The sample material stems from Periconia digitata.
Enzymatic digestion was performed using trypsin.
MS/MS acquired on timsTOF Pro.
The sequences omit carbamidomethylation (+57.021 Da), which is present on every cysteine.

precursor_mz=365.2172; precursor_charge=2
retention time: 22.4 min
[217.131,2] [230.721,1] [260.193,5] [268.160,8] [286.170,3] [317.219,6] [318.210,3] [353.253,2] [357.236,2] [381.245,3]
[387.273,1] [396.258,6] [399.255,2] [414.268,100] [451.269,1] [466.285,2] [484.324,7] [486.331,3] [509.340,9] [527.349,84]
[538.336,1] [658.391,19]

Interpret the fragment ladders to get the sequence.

The neutral mass calculated from the precursor m/z 365.2172 and charge 2+ is 728.420 Da.

y series read C-terminus first; origin at water plus a proton (19.018):
y2 260.193: +241.175 = a gap, perhaps K + L/I
y3 317.219: +57.026 = G
y4 414.268: +97.049 = P
y5 527.349: +113.081 = L/I
y6 658.391: +131.042 = M
From the last y ion to the whole peptide (MH+): 71.04 = A

Reading, N- to C-terminus: AMLPG[gap 241.175] (unresolved stretches are given as masses). L = Leu or Ile.

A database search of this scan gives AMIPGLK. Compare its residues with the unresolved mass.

LK weighs 241.179, for the gap of 241.175.
Total: 728.425 Da calculated, 728.420 Da from the precursor.

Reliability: 99%
Peak annotations: 260.19 -> y(2), 317.22 -> y(3), 414.27 -> y(4), 527.35 -> y(5), 658.39 -> y(6), 396.26 -> y(4)-H2O, 381.25 -> internal-IPGL